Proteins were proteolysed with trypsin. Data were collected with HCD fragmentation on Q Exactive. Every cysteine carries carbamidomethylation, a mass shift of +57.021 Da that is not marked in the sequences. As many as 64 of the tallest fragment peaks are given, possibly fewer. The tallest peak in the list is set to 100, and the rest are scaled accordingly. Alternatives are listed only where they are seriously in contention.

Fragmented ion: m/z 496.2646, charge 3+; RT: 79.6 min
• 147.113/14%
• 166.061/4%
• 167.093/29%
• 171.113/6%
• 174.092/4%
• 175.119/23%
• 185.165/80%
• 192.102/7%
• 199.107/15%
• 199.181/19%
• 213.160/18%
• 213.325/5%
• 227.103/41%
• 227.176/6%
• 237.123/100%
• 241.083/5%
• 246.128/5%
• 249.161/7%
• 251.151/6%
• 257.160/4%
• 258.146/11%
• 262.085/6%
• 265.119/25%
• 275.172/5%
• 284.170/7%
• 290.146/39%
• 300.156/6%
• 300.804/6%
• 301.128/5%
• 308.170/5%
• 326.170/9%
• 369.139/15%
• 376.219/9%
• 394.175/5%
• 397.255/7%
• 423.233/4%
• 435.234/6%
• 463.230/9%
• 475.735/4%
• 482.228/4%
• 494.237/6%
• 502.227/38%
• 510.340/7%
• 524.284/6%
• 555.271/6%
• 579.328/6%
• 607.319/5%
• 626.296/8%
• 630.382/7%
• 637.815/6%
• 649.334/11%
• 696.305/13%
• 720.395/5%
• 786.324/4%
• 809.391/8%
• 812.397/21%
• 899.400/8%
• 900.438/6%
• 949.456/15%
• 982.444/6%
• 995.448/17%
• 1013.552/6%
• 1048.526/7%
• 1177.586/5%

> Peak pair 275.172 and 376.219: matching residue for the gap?
Peak-to-peak difference 101.047; matches threonine (T), residue mass 101.048.

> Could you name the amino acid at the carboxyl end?
That is lysine (K).

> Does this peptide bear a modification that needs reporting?
None.

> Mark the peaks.
- y1, 147.113
- y2, 275.172
- y3, 376.219
- y5, 649.334
- y6, 812.397
- y7, 949.456
- y8, 1048.526
- y10(2+), 637.815
- b2, 213.160
- y2-H2O, 257.160
- y2-NH3, 258.146
- a2, 185.165
- int PEV, 326.170
- int PEVH, 463.230
- int PEVHY, 626.296
- int PEVHYC, 786.324

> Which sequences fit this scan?
VLPEVHYCLTQK
How sure: very strong

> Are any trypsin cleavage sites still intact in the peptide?
None were missed.

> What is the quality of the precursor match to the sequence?
The calculated m/z equals 496.2623; accordingly, the error equals +4.7 ppm.

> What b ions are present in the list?
b2.